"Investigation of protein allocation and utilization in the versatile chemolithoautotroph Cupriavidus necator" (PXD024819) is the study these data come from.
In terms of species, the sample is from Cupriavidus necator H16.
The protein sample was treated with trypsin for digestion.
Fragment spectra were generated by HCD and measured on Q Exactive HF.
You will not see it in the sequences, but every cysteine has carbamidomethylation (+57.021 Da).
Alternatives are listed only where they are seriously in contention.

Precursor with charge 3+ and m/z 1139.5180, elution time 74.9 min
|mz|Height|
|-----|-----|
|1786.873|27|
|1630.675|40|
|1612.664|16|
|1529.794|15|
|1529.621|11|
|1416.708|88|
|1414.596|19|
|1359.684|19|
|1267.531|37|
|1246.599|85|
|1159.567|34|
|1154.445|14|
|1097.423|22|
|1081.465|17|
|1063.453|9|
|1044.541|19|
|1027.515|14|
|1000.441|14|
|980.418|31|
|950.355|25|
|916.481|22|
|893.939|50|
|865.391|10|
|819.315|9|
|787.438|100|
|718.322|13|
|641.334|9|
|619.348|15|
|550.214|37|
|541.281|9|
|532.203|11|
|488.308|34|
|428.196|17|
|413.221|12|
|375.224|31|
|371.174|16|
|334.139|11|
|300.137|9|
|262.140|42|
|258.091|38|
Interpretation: FGETDPN(+0.98)GMFGLFDTPCIGLSDQEPAMLIDK - 95%
Modified residues: deamidation on N7 | Molecular formula: C150H226N34O51S3 | Calculated monoisotopic mass: 3415.5298 Da | Precursor mass error: +0.7 ppm | Matched intensity: 91% | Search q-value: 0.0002 | From protein: NAD-reducing hydrogenase HoxS subunit alpha (hoxF, P22317) | Neutral mass: 3415.532 Da
Matched peaks:
internal-PC	258.091
y2	262.140
internal-PAM	300.137
b3	334.139
internal-PCI	371.174
y3	375.224
internal-PAML	413.221
internal-PCIG	428.196
y4	488.308
b5-H2O	532.203
internal-PCIGL	541.281
b5	550.214
y5	619.348
internal-PAMLID	641.334
y7	787.438
b8	819.315
y16++	893.939
y8	916.481
b9	950.355
y9-NH3	1027.515
y9	1044.541
b10	1097.423
b11	1154.445
y10	1159.567
y11	1246.599
b12	1267.531
y12	1359.684
b13	1414.596
y13	1416.708
b14	1529.621
y14	1529.794
b15-H2O	1612.664
b15	1630.675
y16	1786.873